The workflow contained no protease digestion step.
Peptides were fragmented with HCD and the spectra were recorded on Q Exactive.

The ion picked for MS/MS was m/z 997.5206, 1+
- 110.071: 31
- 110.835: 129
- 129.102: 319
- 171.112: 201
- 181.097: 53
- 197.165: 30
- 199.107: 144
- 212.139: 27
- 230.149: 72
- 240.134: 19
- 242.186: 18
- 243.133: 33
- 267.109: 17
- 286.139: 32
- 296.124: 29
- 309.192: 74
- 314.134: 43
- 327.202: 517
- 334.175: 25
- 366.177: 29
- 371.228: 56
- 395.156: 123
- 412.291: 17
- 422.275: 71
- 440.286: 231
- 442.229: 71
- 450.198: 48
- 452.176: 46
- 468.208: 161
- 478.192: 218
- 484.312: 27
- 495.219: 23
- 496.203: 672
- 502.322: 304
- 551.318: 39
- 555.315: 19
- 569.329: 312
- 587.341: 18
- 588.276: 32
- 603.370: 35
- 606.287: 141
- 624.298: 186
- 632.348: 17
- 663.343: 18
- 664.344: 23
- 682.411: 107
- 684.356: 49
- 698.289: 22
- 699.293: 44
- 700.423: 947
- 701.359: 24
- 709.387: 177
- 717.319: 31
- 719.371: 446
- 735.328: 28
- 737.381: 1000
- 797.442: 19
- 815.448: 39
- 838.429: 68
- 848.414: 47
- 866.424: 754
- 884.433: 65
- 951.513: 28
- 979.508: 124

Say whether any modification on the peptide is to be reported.
Modified: yes (cyclisation to pyroglutamate on the N-terminus).

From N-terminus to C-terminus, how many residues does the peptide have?
Residue count: 9.

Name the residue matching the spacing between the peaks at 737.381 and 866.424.
A difference of 129.043 is observed; it matches glutamate (E), residue mass 129.043.

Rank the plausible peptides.
(-17.03)-QADPTKLEL [near certain, 99%]

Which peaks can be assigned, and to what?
[(502.32, "y4"), (603.37, "y5"), (700.42, "y6"), (815.45, "y7"), (395.16, "b4"), (496.20, "b5"), (624.30, "b6"), (737.38, "b7"), (866.42, "b8"), (243.13, "y2-18"), (484.31, "y4-18"), (682.41, "y6-18"), (797.44, "y7-18"), (478.19, "b5-18"), (606.29, "b6-18"), (719.37, "b7-18"), (848.41, "b8-18"), (468.21, "a5"), (709.39, "a7"), (838.43, "a8"), (979.51, "precursor-18"), (171.11, "int PT-28"), (181.10, "int PT-18"), (199.11, "int PT"), (212.14, "int TK-18"), (230.15, "int TK"), (242.19, "int KL"), (296.12, "int DPT-18"), (309.19, "int PTK-18"), (314.13, "int DPT"), (327.20, "int PTK"), (371.23, "int KLE"), (440.29, "int PTKL"), (442.23, "int DPTK"), (569.33, "int PTKLE")]

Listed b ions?
b4, b5, b6, b7 and b8.